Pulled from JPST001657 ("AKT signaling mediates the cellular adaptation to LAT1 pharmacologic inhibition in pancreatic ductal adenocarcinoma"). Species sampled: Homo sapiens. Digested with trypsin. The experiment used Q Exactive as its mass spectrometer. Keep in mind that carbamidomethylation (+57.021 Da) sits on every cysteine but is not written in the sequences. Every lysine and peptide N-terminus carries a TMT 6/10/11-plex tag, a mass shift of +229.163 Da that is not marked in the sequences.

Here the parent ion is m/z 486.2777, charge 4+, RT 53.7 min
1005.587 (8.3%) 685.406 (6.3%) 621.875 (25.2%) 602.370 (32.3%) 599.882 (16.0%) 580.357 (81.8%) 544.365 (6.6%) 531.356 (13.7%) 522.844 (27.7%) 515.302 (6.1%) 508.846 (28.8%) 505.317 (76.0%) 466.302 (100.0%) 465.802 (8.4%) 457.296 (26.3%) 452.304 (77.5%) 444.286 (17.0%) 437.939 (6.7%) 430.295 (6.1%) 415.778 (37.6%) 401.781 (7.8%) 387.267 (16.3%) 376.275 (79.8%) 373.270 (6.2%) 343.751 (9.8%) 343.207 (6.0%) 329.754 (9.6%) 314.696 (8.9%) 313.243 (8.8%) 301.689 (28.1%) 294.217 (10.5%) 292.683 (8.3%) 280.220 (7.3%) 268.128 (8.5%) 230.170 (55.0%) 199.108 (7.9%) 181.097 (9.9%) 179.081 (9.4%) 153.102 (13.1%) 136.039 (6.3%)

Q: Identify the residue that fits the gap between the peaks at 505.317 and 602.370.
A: Gap: 97.053 | Match: proline (P) | Residue mass: 97.053

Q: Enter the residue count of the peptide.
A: Number of residues: 11.

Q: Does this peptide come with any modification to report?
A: Yes, the peptide carries phosphorylation on T8.

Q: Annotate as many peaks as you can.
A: 376.28 [y1], 505.32 [y2], 602.37 [y3], 301.69 [y3^2], 294.22 [b1^2], 343.75 [b2^2], 387.27 [b3^2], 415.78 [b4^2], 466.30 [b5^2], 522.84 [b6^2], 580.36 [b7^2], 292.68 [y3-H2O^2], 685.41 [y4-H3PO4], 343.21 [y4-H3PO4^2], 457.30 [b5-H2O^2], 621.88 [b8-H3PO4^2], 230.17 [whole tag]

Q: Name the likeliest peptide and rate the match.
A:
* KVSGTLDT[Phospho]PEK | near certain, 99%

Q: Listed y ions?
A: y1, y2 and y3.

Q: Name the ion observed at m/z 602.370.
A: That peak, m/z 602.370, is y3: the last 3 residues (PEK), charge 1+.

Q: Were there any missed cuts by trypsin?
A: Number missed: 1, directly after K1.